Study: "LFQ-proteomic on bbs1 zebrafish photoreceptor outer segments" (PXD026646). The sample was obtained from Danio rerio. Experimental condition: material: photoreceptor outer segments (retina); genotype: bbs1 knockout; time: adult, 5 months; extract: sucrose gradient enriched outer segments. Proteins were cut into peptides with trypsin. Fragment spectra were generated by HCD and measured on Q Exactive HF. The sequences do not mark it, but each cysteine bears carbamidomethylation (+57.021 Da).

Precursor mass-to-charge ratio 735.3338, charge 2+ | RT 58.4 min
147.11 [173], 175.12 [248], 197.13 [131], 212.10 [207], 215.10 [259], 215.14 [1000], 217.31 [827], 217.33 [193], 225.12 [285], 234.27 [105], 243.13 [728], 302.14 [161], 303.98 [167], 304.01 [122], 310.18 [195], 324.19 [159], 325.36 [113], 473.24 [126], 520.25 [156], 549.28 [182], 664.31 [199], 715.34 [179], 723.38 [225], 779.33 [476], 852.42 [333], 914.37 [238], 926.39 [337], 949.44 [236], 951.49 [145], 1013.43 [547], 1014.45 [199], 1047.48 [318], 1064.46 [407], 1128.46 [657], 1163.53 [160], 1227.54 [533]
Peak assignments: 215.14 (a2); 243.13 (b2); 1128.46 (y9); 1013.43 (y8); 1227.54 (y10); 779.33 (y6); 1064.46 (y9-CH4SO); 926.39 (y7); 225.12 (b2-H2O); 215.10 (int VD); 175.12 (y1); 949.44 (y8-CH4SO); 664.31 (y5); 549.28 (y4); 715.34 (y6-CH4SO); 302.14 (int VDS); 1163.53 (y10-CH4SO); 324.19 (b3-H2O)
Peptide: EIVDSFDDM[Oxidation]NLR, probability 0.99
Formula: C61H96N16O24S
Theoretical neutral mass: 1468.6504 Da
Error: +1.8 ppm
Matched intensity: 63%
Cleavages seen: 8 of 11
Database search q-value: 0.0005
Precursor neutral mass: 1468.653 Da